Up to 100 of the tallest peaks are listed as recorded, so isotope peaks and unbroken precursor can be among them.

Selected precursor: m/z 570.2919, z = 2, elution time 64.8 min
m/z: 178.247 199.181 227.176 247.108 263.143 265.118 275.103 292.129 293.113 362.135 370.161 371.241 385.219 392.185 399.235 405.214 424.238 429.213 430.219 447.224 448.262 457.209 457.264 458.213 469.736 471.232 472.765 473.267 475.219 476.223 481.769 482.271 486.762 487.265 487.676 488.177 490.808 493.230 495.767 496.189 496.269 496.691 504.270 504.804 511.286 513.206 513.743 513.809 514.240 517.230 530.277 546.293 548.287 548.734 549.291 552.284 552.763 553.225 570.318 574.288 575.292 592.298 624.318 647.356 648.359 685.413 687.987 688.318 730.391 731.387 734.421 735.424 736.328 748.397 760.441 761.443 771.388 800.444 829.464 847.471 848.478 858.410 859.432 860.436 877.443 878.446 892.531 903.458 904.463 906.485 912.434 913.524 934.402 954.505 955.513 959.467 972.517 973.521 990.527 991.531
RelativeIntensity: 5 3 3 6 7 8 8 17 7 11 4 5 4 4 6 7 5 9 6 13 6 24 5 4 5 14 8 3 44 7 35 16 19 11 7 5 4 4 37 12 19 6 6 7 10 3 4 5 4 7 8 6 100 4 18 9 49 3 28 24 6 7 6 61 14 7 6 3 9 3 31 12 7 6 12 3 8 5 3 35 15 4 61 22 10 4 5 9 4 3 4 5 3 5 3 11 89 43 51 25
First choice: EYSLVRELM
Estimated confidence: 0.99
Competing matches: none close
Error: +0.0 ppm | Explained intensity: 61% | Bonds covered: 7 of 8 | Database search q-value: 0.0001 | Measured neutral mass: 1138.569 Da | Order not shown by the fragments: E1-Y2
Ion assignments:
y2 263.143
a2 265.118
b2-18 275.103
b2 293.113
b3-18 362.135
int. VRE 385.219
y3 392.185
int. REL 399.235
y7(2+) 424.238
b4-18 475.219
b4-18+i 476.223
b8-18(2+) 486.762
b8-18(2+)+i 487.265
b4 493.230
b8(2+) 495.767
b8(2+)+i 496.269
y4-18 530.277
y4 548.287
y4+i 549.291
b5-18 574.288
b5-18+i 575.292
b5 592.298
y5 647.356
y5+i 648.359
b6-18 730.391
b6 748.397
y6 760.441
y6+i 761.443
y7-18 829.464
y7 847.471
y7+i 848.478
b7-18 859.432
b7-18+i 860.436
b7 877.443
b7+i 878.446
b8-18 972.517
b8-18+i 973.521
b8 990.527
b8+i 991.531

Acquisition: Sampled organism(s): Homo sapiens. Immunopeptidome study searching for HLA class I ligands derived from upstream open reading frames (uORFs) in malignant and benign tissues to find tumor-associated antigens. This deposit holds only benign CD34-enriched hematopoietic progenitor cells from five donors, each measured in 3 to 5 technical replicate injections. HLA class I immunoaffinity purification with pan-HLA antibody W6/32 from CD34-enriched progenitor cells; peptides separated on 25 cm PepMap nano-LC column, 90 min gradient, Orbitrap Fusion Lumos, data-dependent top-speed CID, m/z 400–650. The sample: material: CD34-enriched hematopoietic progenitor cells from mobilized blood; clinical group: benign (no hematological malignancy); extract: HLA class I peptides (W6/32 immunoaffinity); method: nano-LC-MS/MS, Orbitrap Fusion Lumos, CID, positive. Measurement was carried out with no protease digestion. The fragments were produced by CID.